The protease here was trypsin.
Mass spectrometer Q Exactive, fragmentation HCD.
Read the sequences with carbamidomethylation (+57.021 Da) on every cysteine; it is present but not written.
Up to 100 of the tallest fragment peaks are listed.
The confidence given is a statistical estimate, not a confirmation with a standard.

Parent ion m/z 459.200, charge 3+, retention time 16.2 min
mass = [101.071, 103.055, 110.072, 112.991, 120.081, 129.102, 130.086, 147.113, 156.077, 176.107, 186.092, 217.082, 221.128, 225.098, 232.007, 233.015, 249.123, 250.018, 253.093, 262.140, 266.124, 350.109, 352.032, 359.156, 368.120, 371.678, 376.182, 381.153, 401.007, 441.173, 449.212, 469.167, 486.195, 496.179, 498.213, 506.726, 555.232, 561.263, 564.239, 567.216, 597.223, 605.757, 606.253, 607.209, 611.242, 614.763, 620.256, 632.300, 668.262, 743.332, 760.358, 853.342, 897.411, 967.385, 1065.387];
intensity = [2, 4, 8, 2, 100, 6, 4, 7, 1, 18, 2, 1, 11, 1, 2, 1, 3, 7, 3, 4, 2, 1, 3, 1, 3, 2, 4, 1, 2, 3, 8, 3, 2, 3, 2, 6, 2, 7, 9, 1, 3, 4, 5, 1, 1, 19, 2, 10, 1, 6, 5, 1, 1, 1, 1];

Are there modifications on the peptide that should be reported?
No, nothing to report.

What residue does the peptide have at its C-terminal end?
Lysine (K).

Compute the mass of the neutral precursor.
Multiplying (m/z − 1.00728) by 3 gives a neutral mass of 1374.578 Da.

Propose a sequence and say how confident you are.
FTDDHQAGQNDK, probability 99%

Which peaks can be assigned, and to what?
imm Q: 101.071
imm H: 110.072
imm F: 120.081
y1-H2O: 129.102
y1-NH3: 130.086
y1: 147.113
int TD: 217.082
a2: 221.128
int DH-CO: 225.098
b2: 249.123
int DH: 253.093
y2: 262.140
int HQ: 266.124
y3-NH3: 359.156
int DDH: 368.120
y7-H2O(2+): 371.678
y3: 376.182
int DHQ: 381.153
y8(2+): 449.212
int TDDH: 469.167
int DDHQ: 496.179
y9-NH3(2+): 498.213
y9(2+): 506.726
y10-H2O(2+): 555.232
y5: 561.263
y10(2+): 564.239
y11-H2O(2+): 605.757
y11-NH3(2+): 606.253
y11(2+): 614.763
y6: 632.300
y7-NH3: 743.332
y7: 760.358
y8: 897.411

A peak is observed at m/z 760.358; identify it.
The peak at m/z 760.358 comes from y7, that is, the last 7 residues (QAGQNDK), charge 1+.